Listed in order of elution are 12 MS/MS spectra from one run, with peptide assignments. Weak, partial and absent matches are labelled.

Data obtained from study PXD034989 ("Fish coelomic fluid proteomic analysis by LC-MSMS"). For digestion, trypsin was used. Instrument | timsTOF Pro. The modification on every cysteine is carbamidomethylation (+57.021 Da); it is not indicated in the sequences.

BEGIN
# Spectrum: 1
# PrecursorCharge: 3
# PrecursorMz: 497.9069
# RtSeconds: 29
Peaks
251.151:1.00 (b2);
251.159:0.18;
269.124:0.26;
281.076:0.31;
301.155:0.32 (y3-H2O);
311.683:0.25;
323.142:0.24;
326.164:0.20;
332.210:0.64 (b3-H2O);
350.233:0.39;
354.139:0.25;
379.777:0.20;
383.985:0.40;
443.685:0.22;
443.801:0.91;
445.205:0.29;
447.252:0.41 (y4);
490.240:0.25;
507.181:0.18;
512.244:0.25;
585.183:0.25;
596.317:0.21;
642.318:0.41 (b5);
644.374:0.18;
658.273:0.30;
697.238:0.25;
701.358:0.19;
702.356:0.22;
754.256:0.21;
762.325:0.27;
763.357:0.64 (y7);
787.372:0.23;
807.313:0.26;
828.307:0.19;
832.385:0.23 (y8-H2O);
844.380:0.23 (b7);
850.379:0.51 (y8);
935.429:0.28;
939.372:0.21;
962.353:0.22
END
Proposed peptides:
* HLVYESDSNKDGK	90%
Formula: C63H98N18O24 | Bonds covered: 5 of 12

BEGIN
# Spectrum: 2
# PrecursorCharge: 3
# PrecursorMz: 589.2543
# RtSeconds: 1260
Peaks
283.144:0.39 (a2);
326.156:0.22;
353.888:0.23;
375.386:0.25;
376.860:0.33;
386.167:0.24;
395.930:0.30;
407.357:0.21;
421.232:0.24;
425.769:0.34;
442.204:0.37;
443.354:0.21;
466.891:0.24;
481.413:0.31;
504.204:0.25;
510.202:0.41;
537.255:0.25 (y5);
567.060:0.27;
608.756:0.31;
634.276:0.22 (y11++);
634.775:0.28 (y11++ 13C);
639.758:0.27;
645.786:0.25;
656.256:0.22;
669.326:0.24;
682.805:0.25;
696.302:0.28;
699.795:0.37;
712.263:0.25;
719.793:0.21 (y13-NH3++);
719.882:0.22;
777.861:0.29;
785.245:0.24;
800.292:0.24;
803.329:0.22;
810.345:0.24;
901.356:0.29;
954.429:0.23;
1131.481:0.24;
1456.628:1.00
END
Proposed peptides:
* FYTSHNGM(ox)QFSTSDK	60%

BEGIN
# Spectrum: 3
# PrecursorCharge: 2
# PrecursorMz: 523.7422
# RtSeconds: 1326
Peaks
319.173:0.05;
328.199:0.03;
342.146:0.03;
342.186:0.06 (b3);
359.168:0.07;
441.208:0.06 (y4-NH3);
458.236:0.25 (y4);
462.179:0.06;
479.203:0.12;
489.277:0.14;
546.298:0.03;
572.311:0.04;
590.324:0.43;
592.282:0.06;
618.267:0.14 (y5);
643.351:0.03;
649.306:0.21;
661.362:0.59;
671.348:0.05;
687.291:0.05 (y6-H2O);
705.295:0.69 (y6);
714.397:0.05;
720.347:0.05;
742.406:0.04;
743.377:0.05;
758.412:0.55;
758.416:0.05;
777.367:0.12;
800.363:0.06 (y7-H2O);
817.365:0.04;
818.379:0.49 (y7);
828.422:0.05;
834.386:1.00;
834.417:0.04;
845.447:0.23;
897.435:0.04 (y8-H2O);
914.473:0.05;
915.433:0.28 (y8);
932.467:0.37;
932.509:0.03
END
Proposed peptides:
* MPLSCPEGR	99%
Formula: C42H71N13O14S2 | Bonds covered: 5 of 8
Looks chimeric with: LSSPATLNSR [z=2] - y4 489.277, y5 590.324, y6 661.362, y7 758.416, y8 845.447

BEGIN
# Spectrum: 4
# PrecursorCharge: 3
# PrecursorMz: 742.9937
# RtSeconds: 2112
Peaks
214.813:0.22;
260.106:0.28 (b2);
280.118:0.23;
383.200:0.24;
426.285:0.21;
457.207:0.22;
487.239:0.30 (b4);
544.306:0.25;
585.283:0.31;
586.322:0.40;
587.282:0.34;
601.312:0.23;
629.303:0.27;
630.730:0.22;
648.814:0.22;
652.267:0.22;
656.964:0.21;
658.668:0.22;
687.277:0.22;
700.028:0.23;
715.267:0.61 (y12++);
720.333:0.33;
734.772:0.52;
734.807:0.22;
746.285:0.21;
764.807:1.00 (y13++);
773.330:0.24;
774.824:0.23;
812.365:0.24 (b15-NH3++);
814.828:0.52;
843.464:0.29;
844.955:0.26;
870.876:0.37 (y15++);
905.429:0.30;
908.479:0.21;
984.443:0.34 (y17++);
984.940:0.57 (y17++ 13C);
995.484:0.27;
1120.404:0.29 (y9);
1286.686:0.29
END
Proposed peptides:
* CVNIIVVGDHGM(ox)EEAHCDR	90%
Formula: C89H143N29O32S3 | Bonds covered: 5 of 18

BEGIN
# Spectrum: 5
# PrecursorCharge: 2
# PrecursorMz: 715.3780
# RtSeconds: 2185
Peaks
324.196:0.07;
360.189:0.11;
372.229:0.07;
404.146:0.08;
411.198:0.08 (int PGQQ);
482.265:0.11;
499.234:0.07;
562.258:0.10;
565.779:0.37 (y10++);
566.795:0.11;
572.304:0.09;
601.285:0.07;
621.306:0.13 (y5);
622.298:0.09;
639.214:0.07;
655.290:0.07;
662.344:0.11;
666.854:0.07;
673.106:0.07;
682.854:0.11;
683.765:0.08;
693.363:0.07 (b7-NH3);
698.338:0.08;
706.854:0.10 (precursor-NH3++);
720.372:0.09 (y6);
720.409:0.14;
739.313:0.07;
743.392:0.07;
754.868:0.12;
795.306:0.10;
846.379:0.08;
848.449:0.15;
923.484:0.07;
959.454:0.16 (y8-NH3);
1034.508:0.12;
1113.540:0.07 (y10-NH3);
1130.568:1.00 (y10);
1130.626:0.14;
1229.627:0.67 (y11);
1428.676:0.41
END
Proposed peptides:
* TVVPGQQVSLNCK	90%
Formula: C60H104N18O20S | Bonds covered: 4 of 12

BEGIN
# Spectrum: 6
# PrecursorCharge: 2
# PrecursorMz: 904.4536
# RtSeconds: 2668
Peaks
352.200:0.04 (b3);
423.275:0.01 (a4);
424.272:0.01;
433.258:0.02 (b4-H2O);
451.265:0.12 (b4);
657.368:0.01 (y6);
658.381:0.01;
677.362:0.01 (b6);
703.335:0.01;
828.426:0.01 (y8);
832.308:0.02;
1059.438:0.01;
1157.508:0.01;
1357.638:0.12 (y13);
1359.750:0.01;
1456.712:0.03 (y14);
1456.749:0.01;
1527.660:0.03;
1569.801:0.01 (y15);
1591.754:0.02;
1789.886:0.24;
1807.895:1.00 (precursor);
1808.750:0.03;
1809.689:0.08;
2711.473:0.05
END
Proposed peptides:
* HTIVPESTDGNGPVWAK	90%
Formula: C80H122N22O26 | Bonds covered: 6 of 16

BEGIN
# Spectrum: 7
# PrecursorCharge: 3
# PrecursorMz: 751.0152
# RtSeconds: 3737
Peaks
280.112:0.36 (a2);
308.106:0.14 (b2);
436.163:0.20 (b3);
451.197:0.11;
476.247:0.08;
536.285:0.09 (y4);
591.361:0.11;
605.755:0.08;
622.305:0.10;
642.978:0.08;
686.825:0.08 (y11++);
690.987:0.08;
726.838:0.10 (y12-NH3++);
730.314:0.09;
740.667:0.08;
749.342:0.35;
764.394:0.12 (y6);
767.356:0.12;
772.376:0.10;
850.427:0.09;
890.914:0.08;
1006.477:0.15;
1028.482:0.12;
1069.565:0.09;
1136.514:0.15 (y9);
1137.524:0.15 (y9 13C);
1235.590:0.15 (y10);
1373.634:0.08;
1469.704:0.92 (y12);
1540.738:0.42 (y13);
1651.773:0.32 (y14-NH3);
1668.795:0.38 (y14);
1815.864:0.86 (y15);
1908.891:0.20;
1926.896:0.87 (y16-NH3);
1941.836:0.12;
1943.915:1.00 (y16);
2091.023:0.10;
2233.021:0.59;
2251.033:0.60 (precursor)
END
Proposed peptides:
* CFQFQAPHVENEEVQNFK	99%
Formula: C100H143N27O31S | Bonds covered: 10 of 17

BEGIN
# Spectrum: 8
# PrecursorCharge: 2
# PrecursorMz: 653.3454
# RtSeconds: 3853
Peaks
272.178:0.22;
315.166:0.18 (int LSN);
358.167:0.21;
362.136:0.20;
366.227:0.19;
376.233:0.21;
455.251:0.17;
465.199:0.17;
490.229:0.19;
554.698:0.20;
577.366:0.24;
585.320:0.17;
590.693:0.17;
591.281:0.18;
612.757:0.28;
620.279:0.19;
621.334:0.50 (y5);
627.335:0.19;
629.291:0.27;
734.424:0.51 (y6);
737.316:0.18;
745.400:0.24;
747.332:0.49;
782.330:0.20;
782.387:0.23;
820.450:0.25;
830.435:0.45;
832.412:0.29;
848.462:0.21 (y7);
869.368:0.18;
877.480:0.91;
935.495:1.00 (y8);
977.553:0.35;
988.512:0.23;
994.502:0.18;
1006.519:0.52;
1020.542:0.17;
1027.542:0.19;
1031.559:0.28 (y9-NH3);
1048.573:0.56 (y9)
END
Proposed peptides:
* EQLSNLMTTLR	99%
Formula: C54H96N16O19S | Bonds covered: 5 of 10

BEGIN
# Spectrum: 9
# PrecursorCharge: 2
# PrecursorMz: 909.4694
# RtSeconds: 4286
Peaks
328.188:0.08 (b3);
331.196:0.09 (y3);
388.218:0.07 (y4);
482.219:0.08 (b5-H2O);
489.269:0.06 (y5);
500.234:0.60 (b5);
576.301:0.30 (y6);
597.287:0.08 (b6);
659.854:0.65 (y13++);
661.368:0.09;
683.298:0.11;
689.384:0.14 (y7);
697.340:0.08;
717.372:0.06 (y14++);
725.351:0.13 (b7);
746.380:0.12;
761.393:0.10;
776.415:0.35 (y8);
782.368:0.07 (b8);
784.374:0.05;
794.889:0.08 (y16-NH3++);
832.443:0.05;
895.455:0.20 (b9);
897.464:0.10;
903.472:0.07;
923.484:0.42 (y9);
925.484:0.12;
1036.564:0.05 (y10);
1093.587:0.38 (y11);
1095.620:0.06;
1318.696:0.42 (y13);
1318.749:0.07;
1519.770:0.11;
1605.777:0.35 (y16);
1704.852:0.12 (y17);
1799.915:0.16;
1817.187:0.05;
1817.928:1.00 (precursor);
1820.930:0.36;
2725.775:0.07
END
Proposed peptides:
* IVDGDPQGLFSLSTGPSK	99%
Formula: C80H128N20O28 | Bonds covered: 15 of 17

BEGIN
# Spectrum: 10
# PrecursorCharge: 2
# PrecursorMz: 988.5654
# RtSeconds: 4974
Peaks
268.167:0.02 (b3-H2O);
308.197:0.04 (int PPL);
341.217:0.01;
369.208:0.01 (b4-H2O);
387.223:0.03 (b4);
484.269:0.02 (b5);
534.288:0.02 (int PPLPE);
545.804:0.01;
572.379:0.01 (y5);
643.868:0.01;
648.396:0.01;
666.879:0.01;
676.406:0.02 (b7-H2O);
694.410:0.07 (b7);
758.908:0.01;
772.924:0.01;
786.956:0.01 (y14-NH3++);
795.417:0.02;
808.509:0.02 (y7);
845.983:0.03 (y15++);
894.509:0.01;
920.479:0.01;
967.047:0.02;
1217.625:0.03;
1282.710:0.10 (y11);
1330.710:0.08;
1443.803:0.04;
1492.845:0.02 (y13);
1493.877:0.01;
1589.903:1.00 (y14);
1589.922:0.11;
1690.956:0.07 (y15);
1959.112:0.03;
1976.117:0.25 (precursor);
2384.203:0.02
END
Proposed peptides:
* ATLTPPLPETFHVAQLLK	90%
Formula: C93H150N22O25 | Bonds covered: 6 of 17

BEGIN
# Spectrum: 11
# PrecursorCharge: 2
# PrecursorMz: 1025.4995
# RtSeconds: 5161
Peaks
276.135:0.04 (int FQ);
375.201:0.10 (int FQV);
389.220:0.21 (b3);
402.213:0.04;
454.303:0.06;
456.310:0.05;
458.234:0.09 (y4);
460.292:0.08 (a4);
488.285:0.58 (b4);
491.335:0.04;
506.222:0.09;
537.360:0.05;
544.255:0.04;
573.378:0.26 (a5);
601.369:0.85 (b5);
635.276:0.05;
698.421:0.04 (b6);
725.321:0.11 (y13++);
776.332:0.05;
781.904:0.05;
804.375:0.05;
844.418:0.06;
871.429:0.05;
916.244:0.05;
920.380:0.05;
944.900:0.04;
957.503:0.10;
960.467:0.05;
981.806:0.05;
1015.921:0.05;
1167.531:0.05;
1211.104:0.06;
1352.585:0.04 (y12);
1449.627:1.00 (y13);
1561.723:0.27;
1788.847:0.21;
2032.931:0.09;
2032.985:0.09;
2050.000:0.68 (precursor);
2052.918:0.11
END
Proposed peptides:
* LFQVIPDADLYMDAGPER	90%
Formula: C92H140N22O29S | Bonds covered: 5 of 17

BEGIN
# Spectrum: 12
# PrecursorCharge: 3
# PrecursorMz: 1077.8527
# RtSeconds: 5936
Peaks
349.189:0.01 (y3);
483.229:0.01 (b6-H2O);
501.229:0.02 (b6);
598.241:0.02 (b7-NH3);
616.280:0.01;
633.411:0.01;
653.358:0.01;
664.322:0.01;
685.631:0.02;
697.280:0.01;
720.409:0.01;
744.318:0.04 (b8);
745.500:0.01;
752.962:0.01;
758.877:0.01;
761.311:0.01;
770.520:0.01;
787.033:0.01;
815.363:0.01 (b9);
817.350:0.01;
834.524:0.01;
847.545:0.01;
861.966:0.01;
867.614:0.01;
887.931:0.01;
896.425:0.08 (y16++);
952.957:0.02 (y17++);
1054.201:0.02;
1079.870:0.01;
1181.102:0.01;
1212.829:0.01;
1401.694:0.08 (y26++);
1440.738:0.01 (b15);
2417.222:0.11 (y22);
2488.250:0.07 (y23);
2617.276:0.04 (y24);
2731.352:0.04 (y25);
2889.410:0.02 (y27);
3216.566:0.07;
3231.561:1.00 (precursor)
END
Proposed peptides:
* AGDVSANEAGQTLLIAFNHLAAETDLMEMAK	90%
Formula: C138H223N37O48S2 | Bonds covered: 9 of 30